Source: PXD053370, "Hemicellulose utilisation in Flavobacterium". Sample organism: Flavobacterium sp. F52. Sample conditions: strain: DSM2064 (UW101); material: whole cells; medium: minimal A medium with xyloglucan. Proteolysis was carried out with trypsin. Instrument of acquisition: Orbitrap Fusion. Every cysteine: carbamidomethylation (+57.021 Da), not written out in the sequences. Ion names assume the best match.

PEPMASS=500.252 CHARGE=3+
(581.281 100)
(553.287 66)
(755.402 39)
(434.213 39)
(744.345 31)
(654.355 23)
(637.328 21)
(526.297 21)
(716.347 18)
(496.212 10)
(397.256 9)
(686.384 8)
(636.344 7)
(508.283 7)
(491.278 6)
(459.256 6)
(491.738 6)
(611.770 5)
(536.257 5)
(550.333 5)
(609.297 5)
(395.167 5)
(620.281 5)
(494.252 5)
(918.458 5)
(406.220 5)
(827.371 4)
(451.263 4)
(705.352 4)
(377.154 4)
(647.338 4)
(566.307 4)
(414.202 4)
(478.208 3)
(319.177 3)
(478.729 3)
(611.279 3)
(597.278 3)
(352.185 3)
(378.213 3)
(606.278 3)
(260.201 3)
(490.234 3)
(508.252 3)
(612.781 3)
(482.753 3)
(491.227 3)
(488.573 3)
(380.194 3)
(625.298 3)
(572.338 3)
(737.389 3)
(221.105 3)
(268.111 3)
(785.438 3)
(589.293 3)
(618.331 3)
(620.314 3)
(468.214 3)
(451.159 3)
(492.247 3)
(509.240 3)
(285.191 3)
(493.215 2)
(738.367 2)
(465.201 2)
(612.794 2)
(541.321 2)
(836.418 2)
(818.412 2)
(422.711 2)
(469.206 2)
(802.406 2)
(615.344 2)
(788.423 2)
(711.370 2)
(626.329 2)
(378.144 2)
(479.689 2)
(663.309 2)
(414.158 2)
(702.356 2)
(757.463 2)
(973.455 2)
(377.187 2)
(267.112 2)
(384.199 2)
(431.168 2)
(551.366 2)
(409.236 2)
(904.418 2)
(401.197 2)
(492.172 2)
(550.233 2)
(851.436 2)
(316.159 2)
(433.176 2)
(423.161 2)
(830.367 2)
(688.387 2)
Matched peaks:
y2 260.201
y3 397.256
y4 526.297
y5 654.355
y6 755.402
y7 918.458
b3 377.187
b4 434.213
b5 581.281
b6 744.345
b8 973.455
b10^2+ 620.281
y4-18 508.283
y5-18 636.344
y5-17 637.328
y6-18 737.389
y6-17 738.367
y11-17^2+ 663.309
b7-18 827.371
b7-18^2+ 414.202
b10-18^2+ 611.279
b10-17^2+ 611.770
a4 406.220
a5 553.287
a6 716.347
p-18^3+ 494.252
int QEH-18 377.154
int EHI 380.194
int QEH 395.167
int GFYT 469.206
int TQEH 496.212
int QEHI 508.252
Possible peptides:
1) RYGGFYTQEHIK (0.99)
Modifications: none
Molecular formula: C69H99N19O19
Theoretical neutral mass: 1497.7365 Da
Bonds covered: 8 of 11
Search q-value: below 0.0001
Measured neutral mass: 1497.734 Da
Residues whose order the peaks leave open: R1-G3, I11-K12